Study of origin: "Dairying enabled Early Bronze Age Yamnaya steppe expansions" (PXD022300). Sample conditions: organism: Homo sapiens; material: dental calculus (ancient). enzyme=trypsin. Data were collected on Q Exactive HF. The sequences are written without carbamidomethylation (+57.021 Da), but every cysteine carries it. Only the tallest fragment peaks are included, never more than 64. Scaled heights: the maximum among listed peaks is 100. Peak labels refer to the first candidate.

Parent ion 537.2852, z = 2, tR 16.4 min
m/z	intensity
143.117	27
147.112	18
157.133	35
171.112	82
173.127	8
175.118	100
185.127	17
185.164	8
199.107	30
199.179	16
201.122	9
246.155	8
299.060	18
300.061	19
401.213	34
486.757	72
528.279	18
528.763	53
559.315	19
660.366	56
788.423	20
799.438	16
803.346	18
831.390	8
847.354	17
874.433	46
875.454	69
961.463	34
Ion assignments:
* 175.118 = y1 +R
* 246.155 = y2 +A
* 559.315 = y5 +AEI
* 660.366 = y6 +T
* 788.423 = y7 +Q
* 875.454 = y8 +S
* 486.757 = y9²⁺ +P
* 199.107 = b2 +TP
* 171.112 = a2
* 528.279 = precursor-H2O²⁺
* 528.763 = precursor-NH3²⁺
* 157.133 = int(IA-CO)
* 185.127 = int(IA)
Putative peptide: TPSQTAEIAR
How sure: 99%
Modified residues: none
Elemental formula: C44H76N14O17
Theoretical neutral mass: 1072.5513 Da
Mass error: +4.2 ppm
Residues the ladder does not order: A6-I8